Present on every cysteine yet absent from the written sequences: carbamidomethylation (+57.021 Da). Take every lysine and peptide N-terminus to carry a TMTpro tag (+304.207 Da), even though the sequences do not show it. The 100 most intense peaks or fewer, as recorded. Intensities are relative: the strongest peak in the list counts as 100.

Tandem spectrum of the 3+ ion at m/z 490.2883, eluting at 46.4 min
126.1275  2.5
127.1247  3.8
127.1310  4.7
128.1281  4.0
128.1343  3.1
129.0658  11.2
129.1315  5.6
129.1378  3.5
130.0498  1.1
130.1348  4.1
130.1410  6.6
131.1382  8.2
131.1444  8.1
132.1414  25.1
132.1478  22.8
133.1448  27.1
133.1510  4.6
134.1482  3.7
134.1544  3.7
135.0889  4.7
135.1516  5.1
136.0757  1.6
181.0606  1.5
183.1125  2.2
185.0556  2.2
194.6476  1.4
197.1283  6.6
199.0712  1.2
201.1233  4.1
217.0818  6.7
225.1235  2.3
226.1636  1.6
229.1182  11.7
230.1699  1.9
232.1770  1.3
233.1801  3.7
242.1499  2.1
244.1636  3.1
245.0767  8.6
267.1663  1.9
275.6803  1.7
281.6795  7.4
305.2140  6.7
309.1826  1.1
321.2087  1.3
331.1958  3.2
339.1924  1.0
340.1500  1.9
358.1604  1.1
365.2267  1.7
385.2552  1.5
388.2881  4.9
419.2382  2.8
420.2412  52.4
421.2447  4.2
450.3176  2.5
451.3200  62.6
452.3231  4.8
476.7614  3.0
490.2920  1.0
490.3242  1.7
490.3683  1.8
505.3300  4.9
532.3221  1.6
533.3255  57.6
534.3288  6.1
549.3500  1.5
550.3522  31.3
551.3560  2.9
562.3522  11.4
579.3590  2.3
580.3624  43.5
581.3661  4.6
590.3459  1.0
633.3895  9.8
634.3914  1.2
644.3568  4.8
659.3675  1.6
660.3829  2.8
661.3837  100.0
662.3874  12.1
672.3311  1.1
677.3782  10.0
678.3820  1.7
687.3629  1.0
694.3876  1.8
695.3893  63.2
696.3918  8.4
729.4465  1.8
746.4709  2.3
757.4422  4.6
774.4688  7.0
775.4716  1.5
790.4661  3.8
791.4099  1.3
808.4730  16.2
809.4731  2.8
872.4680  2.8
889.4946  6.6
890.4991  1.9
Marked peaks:
mz,ion
661.38,b3
695.39,y3
451.32,y1
533.33,b2
420.24,b1
580.36,y2
133.14,reporter ion
132.14,reporter ion
132.15,reporter ion
808.47,y4
662.39,b3 isotope
229.12,int. LD
562.35,y2-H2O
677.38,y3-H2O
633.39,a3
245.08,int. DE
696.39,y3 isotope
131.14,reporter ion
131.14,reporter ion
281.68,y2-H2O^2
774.47,b4
305.21,intact tag
217.08,int. DE-CO
130.14,reporter ion
889.49,b5
534.33,b2 isotope
129.13,reporter ion
135.15,reporter ion
505.33,a2
644.36,b3-NH3
452.32,y1 isotope
127.13,reporter ion
133.15,reporter ion
757.44,b4-NH3
581.37,y2 isotope
421.24,b1 isotope
130.13,reporter ion
201.12,int. LD-CO
128.13,reporter ion
127.12,reporter ion
790.47,y4-H2O
134.15,reporter ion
134.15,reporter ion
129.14,reporter ion
128.13,reporter ion
872.47,b5-NH3
809.47,y4 isotope
126.13,reporter ion
746.47,a4
242.15,int. LQ
340.15,int. LDE-H2O
890.50,b5 isotope
678.38,y3-H2O isotope
226.16,y1^2
775.47,b4 isotope
634.39,a3 isotope
358.16,int. LDE
490.29,parent^3
339.19,y3-H2O^2
Suggested sequence: DLQLDEK [firm]
Mods: only the fixed ones
Formula: C52[13C]14H111N11[15N]4O21
Precursor mass error: +0.0 ppm
Share of listed intensity explained: 85%
Bonds covered: 6 of 6
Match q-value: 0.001
From protein: Ral GTPase-activating protein subunit alpha-1 (Ralgapa1, Q6GYP7)
Organism: Mus musculus
Neutral mass: 1467.843 Da

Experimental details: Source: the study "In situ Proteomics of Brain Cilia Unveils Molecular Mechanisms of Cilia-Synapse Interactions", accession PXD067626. Source organism: Mus musculus. Sample details: extract: streptavidin-enriched biotinylated proteins; fraction: fraction 3. Proteins were proteolysed with trypsin. The experiment used HCD for fragmentation.